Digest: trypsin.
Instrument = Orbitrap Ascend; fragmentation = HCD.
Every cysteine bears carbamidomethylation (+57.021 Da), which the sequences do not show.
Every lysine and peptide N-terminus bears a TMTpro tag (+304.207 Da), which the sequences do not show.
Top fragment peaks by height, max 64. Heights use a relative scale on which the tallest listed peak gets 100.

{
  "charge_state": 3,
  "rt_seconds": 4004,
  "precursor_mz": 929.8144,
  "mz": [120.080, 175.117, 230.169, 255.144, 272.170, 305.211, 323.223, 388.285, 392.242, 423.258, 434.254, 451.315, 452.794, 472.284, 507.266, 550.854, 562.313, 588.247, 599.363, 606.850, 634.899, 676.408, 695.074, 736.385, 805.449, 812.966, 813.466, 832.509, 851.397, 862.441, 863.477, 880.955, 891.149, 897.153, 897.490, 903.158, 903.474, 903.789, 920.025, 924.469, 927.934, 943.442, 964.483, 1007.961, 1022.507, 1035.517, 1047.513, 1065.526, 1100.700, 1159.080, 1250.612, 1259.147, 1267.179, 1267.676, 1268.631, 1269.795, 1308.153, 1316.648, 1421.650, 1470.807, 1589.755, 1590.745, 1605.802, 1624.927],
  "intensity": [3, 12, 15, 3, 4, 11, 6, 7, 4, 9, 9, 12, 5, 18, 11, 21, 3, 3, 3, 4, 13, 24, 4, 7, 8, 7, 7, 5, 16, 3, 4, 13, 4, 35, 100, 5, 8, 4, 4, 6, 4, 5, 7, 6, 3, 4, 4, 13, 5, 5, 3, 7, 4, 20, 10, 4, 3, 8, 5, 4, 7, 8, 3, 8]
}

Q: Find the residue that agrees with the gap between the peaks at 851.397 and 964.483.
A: The step is 113.086; leucine or isoleucine (L/I) has residue mass 113.084 and matches it.

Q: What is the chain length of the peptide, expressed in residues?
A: The peptide is 20 residues long.

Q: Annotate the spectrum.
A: 175.117 y1; 305.211 tag ion; 434.254 b1; 452.794 y5²⁺; 472.284 y4; 550.854 y7²⁺; 562.313 b2; 634.899 y9-H3PO4²⁺; 812.966 y13-H3PO4²⁺; 813.466 y13-H3PO4²⁺ isotope; 851.397 b5; 863.477 y14-H3PO4²⁺; 897.153 prec-H3PO4³⁺; 897.490 prec-H3PO4³⁺ isotope; 903.474 y14-H2O²⁺; 920.025 y15-H3PO4²⁺; 964.483 b6; 1047.513 b7-H2O; 1065.526 b7; 1100.700 y7; 1421.650 b11; 1589.755 b13-H3PO4; 1590.745 b13-H3PO4 isotope; 1624.927 y13-H3PO4

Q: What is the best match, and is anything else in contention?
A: EQSSDLTPSGDVS(+79.97)PVKPLSR (near certain, 99%)